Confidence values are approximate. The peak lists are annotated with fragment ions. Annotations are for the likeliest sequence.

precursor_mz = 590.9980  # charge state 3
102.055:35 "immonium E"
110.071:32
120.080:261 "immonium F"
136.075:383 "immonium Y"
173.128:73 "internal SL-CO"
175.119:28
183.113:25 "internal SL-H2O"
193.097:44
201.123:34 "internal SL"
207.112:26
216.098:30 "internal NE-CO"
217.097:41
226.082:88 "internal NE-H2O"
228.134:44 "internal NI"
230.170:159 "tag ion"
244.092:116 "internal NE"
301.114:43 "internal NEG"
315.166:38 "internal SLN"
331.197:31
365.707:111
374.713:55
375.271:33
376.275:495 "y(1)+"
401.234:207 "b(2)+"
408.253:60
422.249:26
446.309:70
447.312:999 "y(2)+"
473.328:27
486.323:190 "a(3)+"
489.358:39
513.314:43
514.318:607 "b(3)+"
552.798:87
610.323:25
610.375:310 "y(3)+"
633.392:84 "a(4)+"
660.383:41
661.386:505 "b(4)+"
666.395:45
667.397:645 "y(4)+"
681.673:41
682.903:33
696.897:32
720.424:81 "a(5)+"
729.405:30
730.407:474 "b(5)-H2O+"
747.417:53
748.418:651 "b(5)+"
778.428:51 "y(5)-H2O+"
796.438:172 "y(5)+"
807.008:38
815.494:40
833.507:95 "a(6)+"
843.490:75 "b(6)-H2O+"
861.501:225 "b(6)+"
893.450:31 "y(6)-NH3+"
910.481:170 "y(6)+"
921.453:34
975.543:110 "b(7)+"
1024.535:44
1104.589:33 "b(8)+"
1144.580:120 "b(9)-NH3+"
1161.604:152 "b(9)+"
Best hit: [+229.1629]-GNIFSLNEGYAK[+229.1629]
ID confidence: 99%
Formula: C75[13C]8H129N17[15N]2O23 | Monoisotopic mass: 1769.9718 Da | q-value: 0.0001 | Species: Felis catus | Measured neutral mass: 1769.972 Da | Order not fixed by the main ion series: G1-N2

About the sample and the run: Sampled organism(s): Felis catus. Proteins were digested with trypsin. Instrument used: Orbitrap Fusion Lumos.